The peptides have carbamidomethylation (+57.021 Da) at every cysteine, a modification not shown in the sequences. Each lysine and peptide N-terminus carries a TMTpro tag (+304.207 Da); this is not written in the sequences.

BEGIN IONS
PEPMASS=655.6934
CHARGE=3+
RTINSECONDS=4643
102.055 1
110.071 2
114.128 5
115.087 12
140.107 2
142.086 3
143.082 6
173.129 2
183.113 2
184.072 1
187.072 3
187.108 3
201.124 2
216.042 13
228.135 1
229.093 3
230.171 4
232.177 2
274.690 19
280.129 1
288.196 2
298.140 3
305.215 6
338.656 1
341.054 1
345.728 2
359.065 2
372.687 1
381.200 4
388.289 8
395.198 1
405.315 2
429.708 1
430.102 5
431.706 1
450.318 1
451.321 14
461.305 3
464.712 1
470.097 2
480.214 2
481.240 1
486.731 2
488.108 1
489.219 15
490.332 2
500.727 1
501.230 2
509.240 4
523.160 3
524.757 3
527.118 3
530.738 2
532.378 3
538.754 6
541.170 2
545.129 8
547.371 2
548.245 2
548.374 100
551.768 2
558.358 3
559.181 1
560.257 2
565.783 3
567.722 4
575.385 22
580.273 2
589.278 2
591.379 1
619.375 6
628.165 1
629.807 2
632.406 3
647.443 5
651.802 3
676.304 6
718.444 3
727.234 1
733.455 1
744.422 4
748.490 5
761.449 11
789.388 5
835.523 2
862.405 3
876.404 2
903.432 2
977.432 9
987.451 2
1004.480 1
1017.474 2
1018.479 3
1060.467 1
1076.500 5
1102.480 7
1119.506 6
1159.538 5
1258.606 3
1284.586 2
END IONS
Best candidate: Y[+79.9663]QINNISTVPK
How sure: 99%
Could also be: none found
Formula: C73[13C]14H144N17[15N]4O27P | Calculated mass: 1964.0629 Da | Error: -2.3 ppm | Neutral mass: 1964.058 Da | Order not shown by the fragments: none
Matched peaks:
216.04  Y(ph) immonium
274.69  y2++
305.22  intact tag
451.32  y1+
548.25  b1+
548.37  y2+
647.44  y3+
676.30  b2+
748.49  y4+
789.39  b3+
835.52  y5+
903.43  b4+
1017.47  b5+
1018.48  b5+ M+1

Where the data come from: Biological source: Homo sapiens. Conditions of this sample: material: cultured cancer cells; medium: RPMI-1640 with 10% FBS; extract: phosphotyrosine peptide immunoprecipitation then Fe-NTA enrichment. Protein digestion was performed with trypsin. Acquisition details: instrument Orbitrap Exploris 480, fragmentation HCD.